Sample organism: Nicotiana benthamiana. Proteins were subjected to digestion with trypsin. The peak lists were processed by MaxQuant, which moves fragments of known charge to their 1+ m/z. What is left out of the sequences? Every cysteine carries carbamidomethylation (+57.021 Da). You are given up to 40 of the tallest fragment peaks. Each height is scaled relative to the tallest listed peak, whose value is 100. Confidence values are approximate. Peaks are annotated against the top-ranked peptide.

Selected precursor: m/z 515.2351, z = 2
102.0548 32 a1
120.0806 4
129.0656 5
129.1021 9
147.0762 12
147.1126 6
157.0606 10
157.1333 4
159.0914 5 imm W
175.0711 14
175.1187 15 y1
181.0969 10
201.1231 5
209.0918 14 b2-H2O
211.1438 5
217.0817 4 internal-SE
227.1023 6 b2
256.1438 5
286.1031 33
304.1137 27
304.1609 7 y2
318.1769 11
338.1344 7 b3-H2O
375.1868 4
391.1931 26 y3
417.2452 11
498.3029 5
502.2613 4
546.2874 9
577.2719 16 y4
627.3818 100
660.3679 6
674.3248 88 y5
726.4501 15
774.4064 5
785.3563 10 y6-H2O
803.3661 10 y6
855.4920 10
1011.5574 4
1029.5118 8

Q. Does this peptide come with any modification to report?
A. The answer is no.

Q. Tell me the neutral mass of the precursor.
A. 1028.456 Da, where the mass equals 2 times (m/z − 1.00728).

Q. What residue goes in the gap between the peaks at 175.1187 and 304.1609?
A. Measured gap 129.0422 versus residue mass 129.0426: a match to glutamate (E).

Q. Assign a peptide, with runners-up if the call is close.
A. EPEPWSER, 99%

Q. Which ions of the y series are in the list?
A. y1, y2, y3, y4, y5 and y6.

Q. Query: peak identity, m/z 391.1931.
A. mz=391.1931; ion=y3; description=the last 3 residues (SER), charge 1+

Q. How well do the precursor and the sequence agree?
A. Theoretical m/z = 515.2354, thus error = -0.7 ppm.